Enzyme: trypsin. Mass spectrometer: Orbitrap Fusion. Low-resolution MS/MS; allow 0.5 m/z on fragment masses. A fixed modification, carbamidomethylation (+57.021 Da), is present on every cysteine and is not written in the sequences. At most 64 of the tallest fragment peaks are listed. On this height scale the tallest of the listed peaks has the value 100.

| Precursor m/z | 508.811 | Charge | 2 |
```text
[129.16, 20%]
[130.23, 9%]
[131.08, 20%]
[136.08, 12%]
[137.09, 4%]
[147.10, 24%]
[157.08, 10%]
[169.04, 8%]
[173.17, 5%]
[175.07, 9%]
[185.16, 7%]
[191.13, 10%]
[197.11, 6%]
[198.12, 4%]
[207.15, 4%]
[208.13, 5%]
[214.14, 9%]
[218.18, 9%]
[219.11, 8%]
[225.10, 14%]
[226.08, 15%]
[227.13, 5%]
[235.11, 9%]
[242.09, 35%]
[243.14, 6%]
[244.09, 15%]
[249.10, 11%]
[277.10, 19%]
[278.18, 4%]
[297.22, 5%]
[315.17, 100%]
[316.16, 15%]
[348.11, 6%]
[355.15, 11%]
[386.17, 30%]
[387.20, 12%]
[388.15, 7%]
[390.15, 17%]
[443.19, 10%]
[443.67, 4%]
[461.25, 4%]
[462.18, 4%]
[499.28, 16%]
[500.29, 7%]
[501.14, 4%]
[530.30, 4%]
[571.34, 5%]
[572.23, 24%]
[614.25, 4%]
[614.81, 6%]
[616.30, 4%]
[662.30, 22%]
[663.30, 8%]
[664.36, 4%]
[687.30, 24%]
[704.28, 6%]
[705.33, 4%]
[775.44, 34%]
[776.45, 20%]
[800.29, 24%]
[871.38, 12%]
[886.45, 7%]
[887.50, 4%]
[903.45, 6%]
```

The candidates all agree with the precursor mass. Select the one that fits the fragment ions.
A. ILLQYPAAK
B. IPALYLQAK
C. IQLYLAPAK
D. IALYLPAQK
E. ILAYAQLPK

Answer: C
How many b and y ions does each candidate match? 5 for A, 3 for B, 11 for C, 6 for D and 7 for E.

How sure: 0.99
Peak identities: 315.17 -> y3 | 242.09 -> b2 | 775.44 -> y7 | 386.17 -> y4 | 147.10 -> y1 | 662.30 -> y6 | 776.45 -> y7 isotope | 499.28 -> y5 | 225.10 -> b2-NH3 | 136.08 -> immonium Y | 355.15 -> b3 | 214.14 -> a2 | 218.18 -> y2 | 663.30 -> y6 isotope | 886.45 -> y8-NH3 | 903.45 -> y8 | 297.22 -> y3-H2O | 614.25 -> b5-NH3 | 887.50 -> y8-NH3 isotope